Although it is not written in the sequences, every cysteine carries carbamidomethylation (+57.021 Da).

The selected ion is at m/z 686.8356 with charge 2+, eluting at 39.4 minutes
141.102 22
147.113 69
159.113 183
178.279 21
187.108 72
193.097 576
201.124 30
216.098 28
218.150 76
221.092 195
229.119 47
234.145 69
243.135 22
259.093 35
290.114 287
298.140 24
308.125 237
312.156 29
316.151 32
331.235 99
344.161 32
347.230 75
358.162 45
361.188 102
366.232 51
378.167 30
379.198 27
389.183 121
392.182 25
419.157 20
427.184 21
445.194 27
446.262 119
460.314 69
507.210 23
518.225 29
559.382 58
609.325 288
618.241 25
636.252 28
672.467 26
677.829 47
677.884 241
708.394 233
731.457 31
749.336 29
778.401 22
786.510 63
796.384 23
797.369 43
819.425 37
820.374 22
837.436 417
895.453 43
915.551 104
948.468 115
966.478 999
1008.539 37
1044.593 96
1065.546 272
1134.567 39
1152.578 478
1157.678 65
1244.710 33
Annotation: y1 = 147.113; y2 = 218.150; y3 = 331.235; y4 = 446.262; y5 = 609.325; y6 = 708.394; y7 = 837.436; y8 = 966.478; y9 = 1065.546; y10 = 1152.578; b2 = 221.092; b3 = 308.125; y2-NH3 = 201.124; y7-H2O = 819.425; y8-H2O = 948.468; y10-H2O = 1134.567; b3-H2O = 290.114; b4-H2O = 389.183; b5-H2O = 518.225; a2 = 193.097; parent-H2O 2+ = 677.829; int SV-CO = 159.113; int SV = 187.108; int VE = 229.119; int EE = 259.093; int SVE-H2O = 298.140; int SVE = 316.151; int VEE = 358.162; int VYD = 378.167; int EVY = 392.182; int SVEE = 445.194; int EVYD = 507.210
Suggested sequence: GYSVEEVYDLAK
P(correct): 99%
Other candidates: n/a
PTMs: none; Molecular formula: C62H93N13O22; Share of listed intensity explained: 77%; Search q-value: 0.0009; Organism: Homo sapiens

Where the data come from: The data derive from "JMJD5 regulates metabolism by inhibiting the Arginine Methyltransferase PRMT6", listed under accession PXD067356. The study covers Homo sapiens and Mus musculus. Experimental condition: genotype: JMJD5 wild type. The peptides come from proteins digested with trypsin. Mass spectrometer: Orbitrap Fusion Lumos. Fragmentation method: HCD.